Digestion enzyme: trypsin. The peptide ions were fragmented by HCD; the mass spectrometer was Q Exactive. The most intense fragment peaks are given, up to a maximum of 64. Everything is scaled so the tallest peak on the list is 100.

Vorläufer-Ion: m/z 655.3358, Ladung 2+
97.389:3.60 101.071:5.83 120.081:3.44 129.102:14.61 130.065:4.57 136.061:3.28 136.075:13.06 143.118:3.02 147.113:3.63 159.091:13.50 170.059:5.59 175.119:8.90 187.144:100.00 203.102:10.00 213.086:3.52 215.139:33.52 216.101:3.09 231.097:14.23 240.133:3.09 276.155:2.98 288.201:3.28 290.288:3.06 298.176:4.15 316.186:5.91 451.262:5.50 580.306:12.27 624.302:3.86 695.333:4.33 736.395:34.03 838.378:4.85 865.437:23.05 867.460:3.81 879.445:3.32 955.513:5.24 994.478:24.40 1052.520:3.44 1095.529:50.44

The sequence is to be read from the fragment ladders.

With m/z 655.3358 and charge 2+, the precursor has a neutral mass of 1308.657 Da.

Series: y; read from: C-terminus; start: water plus a proton (19.018):
y1 175.119: +156.101 = R
y2 288.201: +113.082 = L/I
y3 451.262: +163.061 = Y
y4 580.306: +129.044 = E
y? 736.395: +156.089 = a gap, perhaps R, or G + V
y? 865.437: +129.042 = E
y? 994.478: +129.041 = E
y? 1095.529: +101.051 = T
From the last y ion to the intact peptide (MH+): 214.14 = a gap, perhaps L/I + T

The b ions, taken from the N-terminus, build up from a proton (1.007):
b2 215.139: +214.132 = a gap, perhaps L/I + T
b3 316.186: +101.047 = T

These steps get as far as (214.132 Da)TEE(156.089 Da)EYLR, leaving the gaps open. Mass does not tell L from I, so L stands for either.

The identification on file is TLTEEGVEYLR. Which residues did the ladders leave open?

TL weighs 214.132, for the gap of 214.132.
GV weighs 156.090, for the gap of 156.089.
The whole peptide comes to 1308.656 Da, against 1308.657 measured.

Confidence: firm, 99%
What each peak is: {"y1": 175.119, "y2": 288.201, "y3": 451.262, "y4": 580.306, "y6": 736.395, "y7": 865.437, "y8": 994.478, "y9": 1095.529, "b2": 215.139, "b3": 316.186, "b3-H2O": 298.176, "a2": 187.144, "TE-CO internal": 203.102, "TE-H2O internal": 213.086, "TE internal": 231.097, "immonium Y": 136.075}